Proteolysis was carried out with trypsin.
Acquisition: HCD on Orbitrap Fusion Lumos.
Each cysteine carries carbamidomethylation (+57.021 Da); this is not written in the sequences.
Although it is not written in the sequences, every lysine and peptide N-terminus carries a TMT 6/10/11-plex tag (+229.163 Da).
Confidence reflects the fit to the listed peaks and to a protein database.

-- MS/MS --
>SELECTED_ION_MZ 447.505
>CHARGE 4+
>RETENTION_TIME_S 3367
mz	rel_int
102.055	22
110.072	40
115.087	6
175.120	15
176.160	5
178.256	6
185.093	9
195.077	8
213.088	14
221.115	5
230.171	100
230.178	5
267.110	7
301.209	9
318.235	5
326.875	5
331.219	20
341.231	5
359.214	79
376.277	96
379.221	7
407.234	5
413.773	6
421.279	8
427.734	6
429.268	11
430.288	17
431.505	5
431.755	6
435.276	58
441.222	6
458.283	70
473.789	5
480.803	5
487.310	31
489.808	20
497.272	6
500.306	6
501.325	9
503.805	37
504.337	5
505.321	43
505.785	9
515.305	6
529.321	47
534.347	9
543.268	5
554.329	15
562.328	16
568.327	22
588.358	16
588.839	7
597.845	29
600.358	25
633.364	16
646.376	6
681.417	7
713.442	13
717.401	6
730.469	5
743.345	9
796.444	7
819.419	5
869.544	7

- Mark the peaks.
  376.277 → y1 +K
505.321 → y2 +E
359.214 → b1 +E
458.283 → b2 +V
529.321 → b3 +A
600.358 → b4 +A
713.442 → b5 +L
869.544 → b6 +R
435.276 → b6 2+
503.805 → b7 2+ +H
568.327 → b8 2+ +E
379.221 → b8 3+
487.310 → y2-H2O
588.358 → y3-CH4SO
717.401 → y4-CH4SO
331.219 → a1
430.288 → a2
501.325 → a3
431.505 → precursor-CH4SO 4+
267.110 → internal HE
341.231 → internal ALR
102.055 → imm E
110.072 → imm H
230.171 → whole tag
431.755 → precursor-CH4SO 4+ isotope

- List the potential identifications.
  EVAALRHEM[Oxidation]EK
Confidence: 99%

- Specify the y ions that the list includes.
  y1 and y2.